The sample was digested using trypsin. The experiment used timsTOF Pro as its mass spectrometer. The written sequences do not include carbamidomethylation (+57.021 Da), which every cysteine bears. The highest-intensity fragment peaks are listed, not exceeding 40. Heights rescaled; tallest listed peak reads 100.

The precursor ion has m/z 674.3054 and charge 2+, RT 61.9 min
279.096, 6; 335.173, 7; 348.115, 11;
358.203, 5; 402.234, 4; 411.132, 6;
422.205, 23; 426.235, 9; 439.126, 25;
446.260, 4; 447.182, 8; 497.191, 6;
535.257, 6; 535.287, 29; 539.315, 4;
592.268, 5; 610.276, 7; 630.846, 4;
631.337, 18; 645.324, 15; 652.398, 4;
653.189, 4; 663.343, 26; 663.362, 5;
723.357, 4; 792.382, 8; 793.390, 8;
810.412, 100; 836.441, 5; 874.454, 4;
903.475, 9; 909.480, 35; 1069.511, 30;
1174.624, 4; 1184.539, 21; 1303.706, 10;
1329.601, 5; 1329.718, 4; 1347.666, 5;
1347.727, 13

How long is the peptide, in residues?
Peptide length = 11 residues.

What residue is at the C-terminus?
Lysine, K.

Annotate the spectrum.
y7 = 810.412 | y8 = 909.480 | y9 = 1069.511 | y5 = 535.287 | y6 = 663.343 | b3 = 439.126 | y4 = 422.205 | y10 = 1184.539 | y7-NH3 = 793.390 | y3 = 335.173 | b2 = 279.096 | a3 = 411.132 | y9++ = 535.257

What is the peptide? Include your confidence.
YDCVFQLSGMK, 99%